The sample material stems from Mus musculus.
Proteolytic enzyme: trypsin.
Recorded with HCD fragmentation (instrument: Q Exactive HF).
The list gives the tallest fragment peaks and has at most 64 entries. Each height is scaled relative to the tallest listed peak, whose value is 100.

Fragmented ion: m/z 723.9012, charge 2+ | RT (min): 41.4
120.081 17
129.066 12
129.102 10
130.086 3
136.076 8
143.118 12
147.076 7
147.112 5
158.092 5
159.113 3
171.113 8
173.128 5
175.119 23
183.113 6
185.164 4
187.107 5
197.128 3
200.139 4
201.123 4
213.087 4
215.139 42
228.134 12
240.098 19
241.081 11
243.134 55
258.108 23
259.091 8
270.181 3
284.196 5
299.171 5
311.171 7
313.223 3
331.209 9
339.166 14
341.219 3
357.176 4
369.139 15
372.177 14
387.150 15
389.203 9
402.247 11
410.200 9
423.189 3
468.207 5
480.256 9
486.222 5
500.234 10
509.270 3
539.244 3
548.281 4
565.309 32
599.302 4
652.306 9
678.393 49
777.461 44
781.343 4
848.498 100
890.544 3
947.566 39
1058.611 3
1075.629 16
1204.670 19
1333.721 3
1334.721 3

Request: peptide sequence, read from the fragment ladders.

Precursor m/z 723.9012 at 2+ works out to 1445.788 Da neutral mass.

y ladder as read from the C-terminus, with water plus a proton (19.018) as the base:
y1 175.119: +156.101 = R
y? 331.209: +156.090 = a gap consistent with R, or G + V
y? 402.247: +71.038 = A
y? 565.309: +163.062 = Y
y? 678.393: +113.084 = L/I
y? 777.461: +99.068 = V
y? 848.498: +71.037 = A
y? 947.566: +99.068 = V
y? 1075.629: +128.063 = Q
y? 1204.670: +129.041 = E
y? 1333.721: +129.051 = E
Taking the last y ion from MH+ leaves 113.07 = L/I

Starting from a proton (1.007), the b series reads from the N-terminus:
b2 243.134: +242.127 = a gap consistent with E + L/I, or K + N
b3 372.177: +129.043 = E
b4 500.234: +128.057 = Q
b5 599.302: +99.068 = V

From these steps alone: LEEQVAVLYA(156.090 Da)R. Read L as L or I.

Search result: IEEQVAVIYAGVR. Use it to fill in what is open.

GV accounts for the 156.090 gap (calc. 156.090).
Whole peptide: calculated 1445.788 Da, measured 1445.788.

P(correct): 99%
Peak labels:
y1: 175.119
y3: 331.209
y4: 402.247
y5: 565.309
y6: 678.393
y7: 777.461
y8: 848.498
y9: 947.566
y10: 1075.629
y11: 1204.670
y12: 1333.721
b2: 243.134
b3: 372.177
b4: 500.234
b5: 599.302
y1-NH3: 158.092
y5-NH3: 548.281
a2: 215.139
AG internal: 129.066
VA-CO internal: 143.118
VA internal: 171.113
QV-CO internal: 200.139
QV internal: 228.134
EQ-H2O internal: 240.098
EE-H2O internal: 241.081
EQ internal: 258.108
EE internal: 259.091
VAV internal: 270.181
AVI internal: 284.196
QVA internal: 299.171
EQV-H2O internal: 339.166
EQV internal: 357.176
EEQ-H2O internal: 369.139
EEQ internal: 387.150
EEQV internal: 486.222
immonium Y: 136.076
y12+i: 1334.721